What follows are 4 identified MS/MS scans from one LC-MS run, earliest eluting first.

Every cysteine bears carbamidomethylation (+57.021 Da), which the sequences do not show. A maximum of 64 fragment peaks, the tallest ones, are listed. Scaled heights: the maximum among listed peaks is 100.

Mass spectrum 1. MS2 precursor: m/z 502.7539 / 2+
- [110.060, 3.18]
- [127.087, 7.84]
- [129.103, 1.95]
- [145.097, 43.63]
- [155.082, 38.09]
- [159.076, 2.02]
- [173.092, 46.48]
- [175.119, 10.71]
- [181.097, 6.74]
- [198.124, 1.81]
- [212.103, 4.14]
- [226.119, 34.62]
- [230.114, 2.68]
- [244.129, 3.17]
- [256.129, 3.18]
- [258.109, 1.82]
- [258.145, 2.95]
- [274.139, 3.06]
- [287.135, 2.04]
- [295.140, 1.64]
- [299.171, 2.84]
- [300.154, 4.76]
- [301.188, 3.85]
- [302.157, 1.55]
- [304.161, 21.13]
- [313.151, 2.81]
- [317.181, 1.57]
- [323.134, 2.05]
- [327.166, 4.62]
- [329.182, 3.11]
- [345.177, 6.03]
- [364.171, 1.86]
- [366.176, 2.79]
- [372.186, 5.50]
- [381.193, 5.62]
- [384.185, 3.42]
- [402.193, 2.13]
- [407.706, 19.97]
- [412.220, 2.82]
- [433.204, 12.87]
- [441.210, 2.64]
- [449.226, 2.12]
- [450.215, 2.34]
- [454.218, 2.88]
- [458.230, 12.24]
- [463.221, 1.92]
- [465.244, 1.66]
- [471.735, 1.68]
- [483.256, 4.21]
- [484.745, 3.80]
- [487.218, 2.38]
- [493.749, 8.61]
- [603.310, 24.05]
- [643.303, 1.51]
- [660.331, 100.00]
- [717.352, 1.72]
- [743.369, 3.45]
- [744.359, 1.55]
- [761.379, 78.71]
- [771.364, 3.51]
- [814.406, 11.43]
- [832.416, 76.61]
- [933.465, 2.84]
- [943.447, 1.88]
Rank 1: ATATGVAEER
Match confidence: very high, 99%
Lower-ranked matches: none close
Backbone bonds with an ion: 8 of 9
Peak identities: 175.119 y1 | 304.161 y2 | 433.204 y3 | 603.310 y5 | 302.157 y5 2+ | 660.331 y6 | 761.379 y7 | 381.193 y7 2+ | 832.416 y8 | 933.465 y9 | 173.092 b2 | 244.129 b3 | 345.177 b4 | 287.135 y2-NH3 | 487.218 y4-NH3 | 643.303 y6-NH3 | 743.369 y7-H2O | 744.359 y7-NH3 | 372.186 y7-H2O 2+ | 814.406 y8-H2O | 407.706 y8-H2O 2+ | 458.230 y9-H2O 2+ | 155.082 b2-H2O | 226.119 b3-H2O | 327.166 b4-H2O | 384.185 b5-H2O | 483.256 b6-H2O | 145.097 a2 | 317.181 a4 | 493.749 prec-H2O 2+ | 159.076 internal TG | 212.103 internal ATG-H2O | 230.114 internal ATG | 256.129 internal TAT-H2O | 258.145 internal TGV | 274.139 internal TAT | 300.154 internal VAE | 329.182 internal ATGV

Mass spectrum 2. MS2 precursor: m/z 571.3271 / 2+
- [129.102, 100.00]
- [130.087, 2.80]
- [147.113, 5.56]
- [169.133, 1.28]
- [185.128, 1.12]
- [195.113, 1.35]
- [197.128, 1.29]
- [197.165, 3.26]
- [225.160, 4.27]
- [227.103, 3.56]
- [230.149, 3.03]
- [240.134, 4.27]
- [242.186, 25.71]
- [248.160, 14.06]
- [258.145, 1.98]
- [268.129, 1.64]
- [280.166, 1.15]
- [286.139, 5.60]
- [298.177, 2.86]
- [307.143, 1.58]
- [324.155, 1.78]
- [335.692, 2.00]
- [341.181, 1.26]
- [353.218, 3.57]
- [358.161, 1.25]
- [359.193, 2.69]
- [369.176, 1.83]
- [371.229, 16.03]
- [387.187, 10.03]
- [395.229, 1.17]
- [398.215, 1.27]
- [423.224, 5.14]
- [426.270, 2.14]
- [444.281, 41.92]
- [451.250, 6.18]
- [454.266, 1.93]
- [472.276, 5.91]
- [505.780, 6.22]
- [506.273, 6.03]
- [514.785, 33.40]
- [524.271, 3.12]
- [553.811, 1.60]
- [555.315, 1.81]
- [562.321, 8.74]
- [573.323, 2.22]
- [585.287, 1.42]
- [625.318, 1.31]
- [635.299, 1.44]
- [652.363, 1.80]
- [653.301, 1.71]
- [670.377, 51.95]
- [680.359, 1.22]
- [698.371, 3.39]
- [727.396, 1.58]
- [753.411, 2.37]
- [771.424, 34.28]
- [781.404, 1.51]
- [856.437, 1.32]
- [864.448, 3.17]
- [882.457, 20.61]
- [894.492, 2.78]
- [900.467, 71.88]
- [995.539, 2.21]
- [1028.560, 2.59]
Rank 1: LKETPEPVTK
Match confidence: very high, 99%
Lower-ranked matches: none close
Backbone bonds with an ion: 9 of 9
Peak identities: 147.113 y1 | 248.160 y2 | 444.281 y4 | 573.323 y5 | 670.377 y6 | 335.692 y6 2+ | 771.424 y7 | 900.467 y8 | 1028.560 y9 | 514.785 y9 2+ | 242.186 b2 | 371.229 b3 | 472.276 b4 | 698.371 b6 | 398.215 b7 2+ | 894.492 b8 | 995.539 b9 | 129.102 y1-H2O | 130.087 y1-NH3 | 230.149 y2-H2O | 426.270 y4-H2O | 555.315 y5-H2O | 652.363 y6-H2O | 753.411 y7-H2O | 882.457 y8-H2O | 505.780 y9-H2O 2+ | 506.273 y9-NH3 2+ | 225.160 b2-NH3 | 353.218 b3-H2O | 454.266 b4-H2O | 680.359 b6-H2O | 562.321 prec-H2O 2+ | 169.133 internal PV-CO | 197.128 internal PV | 227.103 internal PE | 240.134 internal KE-H2O | 258.145 internal KE | 280.166 internal PVT-H2O | 298.177 internal PVT | 324.155 internal PEP | 341.181 internal KET-H2O | 359.193 internal KET | 423.224 internal PEPV | 524.271 internal PEPVT

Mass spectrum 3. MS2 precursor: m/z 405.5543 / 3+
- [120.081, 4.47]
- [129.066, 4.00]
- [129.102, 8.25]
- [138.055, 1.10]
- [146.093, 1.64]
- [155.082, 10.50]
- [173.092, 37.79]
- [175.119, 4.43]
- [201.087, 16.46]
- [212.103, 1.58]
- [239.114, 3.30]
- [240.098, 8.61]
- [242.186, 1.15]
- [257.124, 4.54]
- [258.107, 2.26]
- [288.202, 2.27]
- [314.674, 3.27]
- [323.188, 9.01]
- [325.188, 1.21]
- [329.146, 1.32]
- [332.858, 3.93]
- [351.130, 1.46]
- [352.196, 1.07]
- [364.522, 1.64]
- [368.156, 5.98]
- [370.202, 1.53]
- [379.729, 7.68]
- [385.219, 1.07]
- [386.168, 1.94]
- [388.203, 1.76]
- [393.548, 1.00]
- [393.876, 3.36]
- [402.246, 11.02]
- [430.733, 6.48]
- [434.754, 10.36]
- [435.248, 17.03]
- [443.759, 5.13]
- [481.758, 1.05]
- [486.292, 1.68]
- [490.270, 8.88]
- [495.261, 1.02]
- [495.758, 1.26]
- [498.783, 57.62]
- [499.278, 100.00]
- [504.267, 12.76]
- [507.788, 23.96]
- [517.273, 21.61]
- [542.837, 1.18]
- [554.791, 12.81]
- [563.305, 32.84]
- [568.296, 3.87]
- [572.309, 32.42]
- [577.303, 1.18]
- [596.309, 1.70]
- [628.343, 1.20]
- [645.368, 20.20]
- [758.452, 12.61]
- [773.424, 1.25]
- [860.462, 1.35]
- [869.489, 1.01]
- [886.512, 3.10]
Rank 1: AEQQIKDNLR
Match confidence: very high, 99%
Lower-ranked matches: none close
Backbone bonds with an ion: 9 of 9
Peak identities: 175.119 y1 | 288.202 y2 | 402.246 y3 | 517.273 y4 | 645.368 y5 | 323.188 y5 2+ | 758.452 y6 | 379.729 y6 2+ | 886.512 y7 | 443.759 y7 2+ | 507.788 y8 2+ | 572.309 y9 2+ | 201.087 b2 | 329.146 b3 | 385.219 y3-NH3 | 628.343 y5-NH3 | 314.674 y5-NH3 2+ | 869.489 y7-NH3 | 434.754 y7-H2O 2+ | 435.248 y7-NH3 2+ | 498.783 y8-H2O 2+ | 499.278 y8-NH3 2+ | 563.305 y9-H2O 2+ | 173.092 a2 | 240.098 internal EQ-H2O | 242.186 internal IK | 257.124 internal QQ | 258.107 internal EQ | 368.156 internal EQQ-H2O | 386.168 internal EQQ

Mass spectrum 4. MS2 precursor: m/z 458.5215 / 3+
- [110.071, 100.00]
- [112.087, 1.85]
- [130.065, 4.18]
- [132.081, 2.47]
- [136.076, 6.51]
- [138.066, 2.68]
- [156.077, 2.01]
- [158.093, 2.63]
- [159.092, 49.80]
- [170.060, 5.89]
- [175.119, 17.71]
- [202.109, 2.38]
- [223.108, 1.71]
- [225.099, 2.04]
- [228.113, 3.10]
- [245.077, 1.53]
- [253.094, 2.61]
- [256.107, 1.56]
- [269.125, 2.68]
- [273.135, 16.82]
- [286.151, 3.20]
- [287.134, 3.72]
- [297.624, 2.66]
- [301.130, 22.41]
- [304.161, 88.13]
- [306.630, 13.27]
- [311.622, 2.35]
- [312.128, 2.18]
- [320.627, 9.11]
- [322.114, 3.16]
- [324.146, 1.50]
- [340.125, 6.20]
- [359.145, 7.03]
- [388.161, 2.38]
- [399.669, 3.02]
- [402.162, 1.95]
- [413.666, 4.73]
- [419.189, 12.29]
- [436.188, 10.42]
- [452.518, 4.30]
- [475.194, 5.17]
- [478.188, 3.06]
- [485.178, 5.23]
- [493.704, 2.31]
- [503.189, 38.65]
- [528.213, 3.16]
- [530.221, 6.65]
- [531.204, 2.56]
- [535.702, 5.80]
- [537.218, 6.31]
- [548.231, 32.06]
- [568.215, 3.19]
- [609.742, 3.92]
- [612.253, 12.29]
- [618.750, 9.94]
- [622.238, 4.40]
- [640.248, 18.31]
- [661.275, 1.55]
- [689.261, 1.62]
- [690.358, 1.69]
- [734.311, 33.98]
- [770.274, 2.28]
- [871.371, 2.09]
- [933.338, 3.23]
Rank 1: HYSDHWEDER
Match confidence: very high, 99%
Lower-ranked matches: none close
Backbone bonds with an ion: 9 of 9
Peak identities: 175.119 y1 | 304.161 y2 | 419.189 y3 | 548.231 y4 | 734.311 y5 | 871.371 y6 | 436.188 y6 2+ | 493.704 y7 2+ | 537.218 y8 2+ | 618.750 y9 2+ | 301.130 b2 | 388.161 b3 | 503.189 b4 | 640.248 b5 | 320.627 b5 2+ | 413.666 b6 2+ | 478.188 b7 2+ | 535.702 b8 2+ | 158.093 y1-NH3 | 286.151 y2-H2O | 287.134 y2-NH3 | 402.162 y3-NH3 | 530.221 y4-H2O | 531.204 y4-NH3 | 359.145 y5-NH3 2+ | 528.213 y8-H2O 2+ | 609.742 y9-H2O 2+ | 485.178 b4-H2O | 622.238 b5-H2O | 311.622 b5-H2O 2+ | 273.135 a2 | 475.194 a4 | 612.253 a5 | 452.518 prec-H2O 3+ | 225.099 internal DH-CO | 245.077 internal ED | 253.094 internal DH | 322.114 internal SDH-H2O | 324.146 internal HW | 340.125 internal SDH | 568.215 internal DHWE | 110.071 immonium H | 112.087 immonium R-NH3 | 136.076 immonium Y | 159.092 immonium W

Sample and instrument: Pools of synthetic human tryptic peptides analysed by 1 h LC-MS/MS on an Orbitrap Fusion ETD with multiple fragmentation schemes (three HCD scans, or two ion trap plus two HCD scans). Conditions of this sample: run type: standard. Fragmentation mode: HCD. The peptides are synthetic standards.